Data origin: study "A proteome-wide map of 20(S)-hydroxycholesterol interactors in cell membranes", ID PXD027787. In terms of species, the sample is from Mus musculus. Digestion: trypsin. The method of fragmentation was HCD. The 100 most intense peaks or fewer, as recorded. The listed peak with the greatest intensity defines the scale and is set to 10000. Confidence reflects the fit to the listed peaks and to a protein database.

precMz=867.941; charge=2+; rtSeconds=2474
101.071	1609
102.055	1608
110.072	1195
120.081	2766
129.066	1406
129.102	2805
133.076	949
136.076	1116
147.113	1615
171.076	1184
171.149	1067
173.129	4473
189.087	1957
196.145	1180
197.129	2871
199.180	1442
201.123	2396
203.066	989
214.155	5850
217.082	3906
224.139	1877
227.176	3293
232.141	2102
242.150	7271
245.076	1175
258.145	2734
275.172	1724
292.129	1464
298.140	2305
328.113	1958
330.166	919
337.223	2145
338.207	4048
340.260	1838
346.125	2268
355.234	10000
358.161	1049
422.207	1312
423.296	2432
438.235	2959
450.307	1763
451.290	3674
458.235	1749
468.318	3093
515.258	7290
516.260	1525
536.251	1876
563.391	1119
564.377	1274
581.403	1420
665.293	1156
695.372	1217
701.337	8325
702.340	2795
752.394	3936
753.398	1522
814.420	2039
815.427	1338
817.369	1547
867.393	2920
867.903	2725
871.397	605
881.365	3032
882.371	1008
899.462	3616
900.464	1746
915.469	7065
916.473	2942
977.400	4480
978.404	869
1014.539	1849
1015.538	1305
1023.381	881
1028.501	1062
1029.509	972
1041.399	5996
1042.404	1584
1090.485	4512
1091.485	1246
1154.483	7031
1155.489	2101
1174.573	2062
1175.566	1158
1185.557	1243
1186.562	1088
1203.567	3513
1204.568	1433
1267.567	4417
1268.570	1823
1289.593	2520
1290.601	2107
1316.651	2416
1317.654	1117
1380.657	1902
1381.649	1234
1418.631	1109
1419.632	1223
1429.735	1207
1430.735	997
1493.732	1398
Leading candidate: QLLLLLC(cam)SEENM(ox)QK (99%)
Calculated monoisotopic mass: 1733.8692 Da
Share of listed intensity explained: 51%
Protein: Leucine-rich PPR motif-containing protein, mitochondrial (Lrpprc, Q6PB66)
Position in protein: 683-696
Organism: Mus musculus
Order taken from the database: Q1-L2, S8-E9
Fragment assignments:
- 147.113: y1
- 275.172: y2
- 422.207: y3
- 536.251: y4
- 665.293: y5
- 881.365: y7
- 1041.399: y8
- 1154.483: y9
- 1267.567: y10
- 1380.657: y11
- 1493.732: y12
- 242.150: b2
- 355.234: b3
- 468.318: b4
- 581.403: b5
- 129.102: y1-H2O
- 258.145: y2-NH3
- 817.369: y7-CH4SO
- 977.400: y8-CH4SO
- 1023.381: y8-H2O
- 1090.485: y9-CH4SO
- 1203.567: y10-CH4SO
- 1316.651: y11-CH4SO
- 1429.735: y12-CH4SO
- 224.139: b2-H2O
- 337.223: b3-H2O
- 338.207: b3-NH3
- 450.307: b4-H2O
- 451.290: b4-NH3
- 563.391: b5-H2O
- 564.377: b5-NH3
- 101.071: a1
- 214.155: a2
- 328.113: internal SEE-H2O
- 340.260: internal LLL
- 346.125: internal SEE
- 102.055: imm(E)
- 882.371: y7 isotope
- 978.404: y8-CH4SO isotope
- 1042.404: y8 isotope
- 1091.485: y9-CH4SO isotope
- 1155.489: y9 isotope
- 1204.568: y10-CH4SO isotope
- 1268.570: y10 isotope
- 1317.654: y11-CH4SO isotope
- 1381.649: y11 isotope
- 1430.735: y12-CH4SO isotope